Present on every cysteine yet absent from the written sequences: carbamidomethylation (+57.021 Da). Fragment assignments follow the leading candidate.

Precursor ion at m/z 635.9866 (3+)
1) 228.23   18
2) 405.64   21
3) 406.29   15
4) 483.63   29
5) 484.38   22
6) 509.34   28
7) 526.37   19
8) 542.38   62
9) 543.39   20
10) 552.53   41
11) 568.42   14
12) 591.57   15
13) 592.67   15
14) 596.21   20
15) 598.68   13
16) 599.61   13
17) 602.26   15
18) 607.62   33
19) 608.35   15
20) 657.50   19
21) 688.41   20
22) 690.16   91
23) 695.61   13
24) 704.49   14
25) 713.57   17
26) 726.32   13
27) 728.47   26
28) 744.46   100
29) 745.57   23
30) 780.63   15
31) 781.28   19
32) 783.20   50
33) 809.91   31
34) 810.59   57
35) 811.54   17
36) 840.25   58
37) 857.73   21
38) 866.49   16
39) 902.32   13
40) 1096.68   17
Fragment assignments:
  228.23 b2
  542.38 y5-NH3
  543.39 y5-NH3 isotope
  552.53 y10++
  598.68 y15+++
  607.62 y11-H2O++
  657.50 b5-H2O
  690.16 y12++
  713.57 y7
  744.46 b13-H2O++
  783.20 y13++
  810.59 y8
  811.54 y8 isotope
  840.25 y14++
  857.73 b15-H2O++
  866.49 b15++
  1096.68 b8
ID: LNNWFQHRPPGASPER (99%)
Mass error: -0.8 ppm; Matched intensity: 60%; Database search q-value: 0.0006; Taxon: Ovis aries; Stretches of unproven order: F5-Q6, H7-R8, P10-E15

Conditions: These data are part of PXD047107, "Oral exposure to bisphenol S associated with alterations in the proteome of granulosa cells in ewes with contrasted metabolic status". Origin (species): Ovis aries. Conditions of this sample: strain: Ile-de-France; material: granulosa cells from preovulatory follicles; fraction: gel band 1. Proteins were subjected to digestion with trypsin. Acquisition instrument: LTQ Orbitrap Velos. Fragment m/z values are accurate only to about 0.5.